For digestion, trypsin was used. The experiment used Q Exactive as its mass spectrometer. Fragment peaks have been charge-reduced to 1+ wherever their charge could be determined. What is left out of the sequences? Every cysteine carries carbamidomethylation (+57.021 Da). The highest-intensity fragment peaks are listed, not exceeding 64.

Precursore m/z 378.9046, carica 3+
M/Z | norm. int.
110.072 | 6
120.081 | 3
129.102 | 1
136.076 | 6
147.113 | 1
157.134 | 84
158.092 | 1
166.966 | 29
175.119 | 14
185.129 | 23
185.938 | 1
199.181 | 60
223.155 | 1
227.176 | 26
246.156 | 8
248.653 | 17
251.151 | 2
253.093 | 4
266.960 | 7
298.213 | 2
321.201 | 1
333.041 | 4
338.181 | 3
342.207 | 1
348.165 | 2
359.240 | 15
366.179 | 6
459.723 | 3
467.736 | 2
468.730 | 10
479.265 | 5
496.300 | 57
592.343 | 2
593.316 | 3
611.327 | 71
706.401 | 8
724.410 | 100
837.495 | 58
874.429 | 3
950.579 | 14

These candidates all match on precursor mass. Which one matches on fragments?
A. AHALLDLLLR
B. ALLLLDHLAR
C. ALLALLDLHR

B
The b and y ion matches total 1 for A, 11 for B and 5 for C.

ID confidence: 99%
Annotation: imm H (110.07); a2+ (157.13); y1-NH3+ (158.09); y1+ (175.12); b2+ (185.13); int. LL-CO (199.18); int. HL-CO (223.16); int. LL (227.18); y2+ (246.16); y4++ (248.65); int. HL (251.15); int. DH (253.09); b3+ (298.21); y3+ (359.24); int. LDH (366.18); int. LLDH (479.27); y4+ (496.30); y5-H2O+ (593.32); y5+ (611.33); y6-H2O+ (706.40); y6+ (724.41); y7+ (837.50); y8+ (950.58)